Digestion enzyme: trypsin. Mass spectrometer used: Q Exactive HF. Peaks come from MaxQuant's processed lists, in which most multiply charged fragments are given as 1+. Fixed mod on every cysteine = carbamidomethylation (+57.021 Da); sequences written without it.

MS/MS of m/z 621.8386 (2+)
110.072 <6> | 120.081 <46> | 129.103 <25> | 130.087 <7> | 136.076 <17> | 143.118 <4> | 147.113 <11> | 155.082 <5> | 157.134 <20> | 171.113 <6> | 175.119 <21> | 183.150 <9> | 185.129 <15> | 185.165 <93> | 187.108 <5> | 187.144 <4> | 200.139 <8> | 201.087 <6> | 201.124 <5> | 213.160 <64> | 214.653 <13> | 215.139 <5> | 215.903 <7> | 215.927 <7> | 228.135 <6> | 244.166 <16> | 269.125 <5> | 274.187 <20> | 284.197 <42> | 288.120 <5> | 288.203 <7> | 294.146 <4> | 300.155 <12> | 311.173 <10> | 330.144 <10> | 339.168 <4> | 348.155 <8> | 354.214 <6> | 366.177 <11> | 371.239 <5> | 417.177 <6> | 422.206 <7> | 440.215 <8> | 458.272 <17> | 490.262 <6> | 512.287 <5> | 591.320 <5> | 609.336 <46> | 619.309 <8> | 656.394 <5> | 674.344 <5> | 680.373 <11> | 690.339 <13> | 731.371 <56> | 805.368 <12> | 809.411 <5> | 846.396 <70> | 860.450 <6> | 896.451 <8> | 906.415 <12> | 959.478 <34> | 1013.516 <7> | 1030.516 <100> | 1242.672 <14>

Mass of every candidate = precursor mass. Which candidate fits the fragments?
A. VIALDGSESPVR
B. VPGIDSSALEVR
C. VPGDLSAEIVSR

Candidate A: VIALDGSESPVR.

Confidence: 99%
Peak labels: y10 (1030.516) | a2 (185.165) | y8 (846.396) | b2 (213.160) | y7 (731.371) | b3 (284.197) | y9 (959.478) | y1 (175.119) | internal IA-CO (157.134) | y2 (274.187) | y4 (458.272) | internal IA (185.129) | parent (1242.672) | internal ALD (300.155) | y3-NH3 (354.214) | y3 (371.239) | y6 (674.344)